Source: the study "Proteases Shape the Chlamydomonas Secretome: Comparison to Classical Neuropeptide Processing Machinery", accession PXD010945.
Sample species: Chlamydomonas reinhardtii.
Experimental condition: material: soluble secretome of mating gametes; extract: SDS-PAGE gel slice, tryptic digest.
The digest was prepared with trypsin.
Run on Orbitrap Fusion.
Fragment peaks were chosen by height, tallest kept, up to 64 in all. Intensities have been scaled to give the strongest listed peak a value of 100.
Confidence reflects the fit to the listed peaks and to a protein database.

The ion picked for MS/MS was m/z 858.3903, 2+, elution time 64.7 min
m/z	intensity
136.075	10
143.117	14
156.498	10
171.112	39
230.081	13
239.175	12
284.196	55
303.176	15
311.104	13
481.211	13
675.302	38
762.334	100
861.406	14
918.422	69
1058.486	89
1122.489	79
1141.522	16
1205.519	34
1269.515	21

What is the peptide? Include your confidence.
  GILYM(ox)GM(ox)GVSGGEEGAR | 99%

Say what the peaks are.
imm(Y) 136.075
a2 143.117
b2 171.112
b3 284.196
y3 303.176
internal-YM(ox) 311.104
internal-LYM(ox)G 481.211
y7 675.302
y8 762.334
y9 861.406
y10 918.422
y12-CH4SO 1058.486
y12 1122.489
y13-CH4SO 1205.519
y13 1269.515

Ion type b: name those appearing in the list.
b2 and b3.

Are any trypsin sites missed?
None were missed.